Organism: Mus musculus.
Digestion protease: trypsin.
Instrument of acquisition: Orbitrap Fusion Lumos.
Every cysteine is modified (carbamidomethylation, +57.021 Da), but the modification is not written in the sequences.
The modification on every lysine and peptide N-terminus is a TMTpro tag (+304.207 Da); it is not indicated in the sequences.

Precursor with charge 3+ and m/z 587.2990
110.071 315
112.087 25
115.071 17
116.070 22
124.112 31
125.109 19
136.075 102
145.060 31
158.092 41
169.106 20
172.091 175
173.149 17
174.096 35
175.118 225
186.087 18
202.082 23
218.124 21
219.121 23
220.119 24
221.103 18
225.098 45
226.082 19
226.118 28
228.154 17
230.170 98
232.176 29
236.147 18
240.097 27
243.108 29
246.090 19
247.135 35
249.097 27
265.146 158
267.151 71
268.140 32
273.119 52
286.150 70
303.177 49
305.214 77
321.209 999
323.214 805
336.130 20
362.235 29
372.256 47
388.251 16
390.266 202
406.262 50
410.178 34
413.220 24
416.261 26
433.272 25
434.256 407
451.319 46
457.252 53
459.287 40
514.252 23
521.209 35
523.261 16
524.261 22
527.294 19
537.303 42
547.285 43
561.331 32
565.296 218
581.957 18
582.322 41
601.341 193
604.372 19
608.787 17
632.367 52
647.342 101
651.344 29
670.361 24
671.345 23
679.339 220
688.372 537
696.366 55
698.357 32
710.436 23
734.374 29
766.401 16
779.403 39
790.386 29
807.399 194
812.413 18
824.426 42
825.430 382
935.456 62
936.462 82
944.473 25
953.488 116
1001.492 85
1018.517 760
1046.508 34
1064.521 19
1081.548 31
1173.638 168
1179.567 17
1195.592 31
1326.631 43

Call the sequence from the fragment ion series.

From precursor m/z 587.2990 and charge 3+, the neutral mass comes to 1758.875 Da.

y ions in order from the C-terminus, measured from water plus a proton (19.018):
y1 175.118: +156.100 = R
y2 303.177: +128.059 = Q
y3 416.261: +113.084 = L/I
y5 601.341: +185.080 = perhaps A + N, or G + Q (order unknown)
y6 688.372: +87.031 = S
y7 825.430: +137.058 = H
y8 953.488: +128.058 = Q
y9 1081.548: +128.060 = Q
y10 1195.592: +114.044 = N
y11 1326.631: +131.039 = M
Last y ion to MH+: 433.25 = E with the terminal +304.21

Beginning at a proton (1.007), read the b ions from the N-terminus:
b1 434.256: +433.249 = E with the terminal +304.21
b2 565.296: +131.040 = M
b3 679.339: +114.043 = N
b4 807.399: +128.060 = Q
b5 935.456: +128.057 = Q

Combined: EMNQQHS<gap 185.080>LQR. These steps give only the mass of each gap. Mass does not tell L from I, so L stands for either.

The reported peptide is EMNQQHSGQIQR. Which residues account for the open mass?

Gap 185.080 -> GQ (185.080)
Total: 1758.876 Da calculated, 1758.875 Da from the precursor.

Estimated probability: 0.99
Fragment matches: y1+ (175.118); y2+ (303.177); y3+ (416.261); y5+ (601.341); y6+ (688.372); y7+ (825.430); y7++ (413.220); y8+ (953.488); y9+ (1081.548); y10+ (1195.592); y11+ (1326.631); b1+ (434.256); b2+ (565.296); b3+ (679.339); b4+ (807.399); b5+ (935.456); b8++ (608.787); y1-NH3+ (158.092); y2-NH3+ (286.150); y4-NH3+ (527.294); y6-H2O+ (670.361); y6-NH3+ (671.345); y8-NH3+ (936.462); y9-NH3+ (1064.521); b2-H2O+ (547.285); a1+ (406.262); a2+ (537.303); a3+ (651.344); a4+ (779.403); SGQ internal (273.119); QHSG internal (410.178); imm. H (110.071); imm. R-NH3 (112.087); intact tag (305.214)